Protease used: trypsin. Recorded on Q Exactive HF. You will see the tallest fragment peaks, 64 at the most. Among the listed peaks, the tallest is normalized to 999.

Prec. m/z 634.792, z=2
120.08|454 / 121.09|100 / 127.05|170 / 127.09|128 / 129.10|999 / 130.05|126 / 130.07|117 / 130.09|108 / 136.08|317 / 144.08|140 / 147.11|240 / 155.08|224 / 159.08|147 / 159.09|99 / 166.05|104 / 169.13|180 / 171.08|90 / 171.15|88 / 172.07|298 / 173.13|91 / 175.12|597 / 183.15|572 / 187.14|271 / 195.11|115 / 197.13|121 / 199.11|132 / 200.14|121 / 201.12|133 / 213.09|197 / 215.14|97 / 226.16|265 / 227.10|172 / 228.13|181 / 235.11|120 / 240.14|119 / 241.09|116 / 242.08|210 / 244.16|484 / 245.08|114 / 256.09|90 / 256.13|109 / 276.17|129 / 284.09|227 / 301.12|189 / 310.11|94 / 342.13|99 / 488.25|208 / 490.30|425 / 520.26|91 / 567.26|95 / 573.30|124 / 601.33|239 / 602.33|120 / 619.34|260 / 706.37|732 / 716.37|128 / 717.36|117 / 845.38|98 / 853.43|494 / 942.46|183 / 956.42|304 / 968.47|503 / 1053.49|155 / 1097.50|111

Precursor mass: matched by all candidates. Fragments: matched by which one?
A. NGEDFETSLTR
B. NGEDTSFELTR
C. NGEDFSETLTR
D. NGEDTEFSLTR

Answer: C, NGEDFSETLTR.

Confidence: 99%
Identified fragments:
| m/z | ion |
|---|---|
| 706.37 | y6 |
| 175.12 | y1 |
| 968.47 | y8 |
| 853.43 | y7 |
| 120.08 | imm(F) |
| 490.30 | y4 |
| 172.07 | b2 |
| 619.34 | y5 |
| 601.33 | y5-H2O |
| 284.09 | b3-NH3 |
| 301.12 | b3 |
| 144.08 | a2 |
| 276.17 | y2 |
| 1097.50 | y9 |
| 121.09 | imm(F) isotope |